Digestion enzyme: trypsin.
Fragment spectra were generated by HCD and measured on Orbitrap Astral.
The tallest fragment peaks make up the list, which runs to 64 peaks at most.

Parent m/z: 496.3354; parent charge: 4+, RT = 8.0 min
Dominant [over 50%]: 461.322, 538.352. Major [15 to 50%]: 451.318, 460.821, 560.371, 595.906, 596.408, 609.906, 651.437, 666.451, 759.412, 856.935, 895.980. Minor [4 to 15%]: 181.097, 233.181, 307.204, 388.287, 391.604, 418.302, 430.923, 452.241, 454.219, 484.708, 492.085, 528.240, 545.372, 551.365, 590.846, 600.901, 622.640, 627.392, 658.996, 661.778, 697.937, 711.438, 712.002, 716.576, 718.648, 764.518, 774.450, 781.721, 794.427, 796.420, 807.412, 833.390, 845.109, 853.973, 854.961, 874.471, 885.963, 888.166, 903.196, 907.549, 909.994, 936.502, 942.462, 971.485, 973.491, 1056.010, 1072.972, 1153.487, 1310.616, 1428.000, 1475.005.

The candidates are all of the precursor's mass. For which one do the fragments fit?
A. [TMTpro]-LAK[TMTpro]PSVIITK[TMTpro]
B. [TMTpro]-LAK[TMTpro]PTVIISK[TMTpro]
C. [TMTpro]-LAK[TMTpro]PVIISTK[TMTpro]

B ([TMTpro]-LAK[TMTpro]PTVIISK[TMTpro]).

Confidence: 99%
Assigned peaks: 538.352 = y2, 461.322 = b3(2+), 560.371 = b5(2+), 666.451 = b7(2+), 451.318 = y1, 609.906 = b6(2+), 651.437 = y3, 600.901 = b6-H2O(2+), 551.365 = b5-H2O(2+), 418.302 = b1, 492.085 = p-NH3(4+), 764.518 = y4